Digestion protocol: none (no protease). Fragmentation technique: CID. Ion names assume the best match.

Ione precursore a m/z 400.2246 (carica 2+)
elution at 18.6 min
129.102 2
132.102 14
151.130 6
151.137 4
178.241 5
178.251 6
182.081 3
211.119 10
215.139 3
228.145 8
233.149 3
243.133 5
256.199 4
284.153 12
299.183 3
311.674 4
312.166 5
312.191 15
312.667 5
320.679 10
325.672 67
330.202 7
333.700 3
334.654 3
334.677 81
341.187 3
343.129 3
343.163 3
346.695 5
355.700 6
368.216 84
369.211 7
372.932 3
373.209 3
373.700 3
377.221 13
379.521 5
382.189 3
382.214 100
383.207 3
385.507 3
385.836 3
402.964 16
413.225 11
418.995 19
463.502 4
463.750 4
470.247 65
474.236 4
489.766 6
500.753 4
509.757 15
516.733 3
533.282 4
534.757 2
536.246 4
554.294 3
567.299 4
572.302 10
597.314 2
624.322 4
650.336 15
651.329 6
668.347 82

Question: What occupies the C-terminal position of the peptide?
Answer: L/I (leucine or isoleucine).

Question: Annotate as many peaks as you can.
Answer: b8 (668.347); b8++ (334.677); b8-H2O++ (325.672); b6 (470.247); b8-H2O (650.336); y3-H2O (312.191); y1 (132.102); b7++ (284.153); b5 (413.225); y7 (572.302); b2-NH3 (211.119); b2 (228.145); y4-H2O (369.211); y3 (330.202); y8-H2O++ (355.700); b7 (567.299); y2 (233.149); y2-H2O (215.139); b3 (299.183); y7-H2O (554.294)

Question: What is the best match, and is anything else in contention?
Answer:
* ARAGGGPTL, probability 0.99

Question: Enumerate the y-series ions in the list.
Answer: y1, y2, y3 and y7.

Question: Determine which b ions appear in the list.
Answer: b2, b3, b5, b6, b7 and b8.

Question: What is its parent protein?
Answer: Membrane-bound acylglycerophosphatidylinositol O-acyltransferase MBOAT7 (MBOAT7, Q96N66), residues 270 to 278.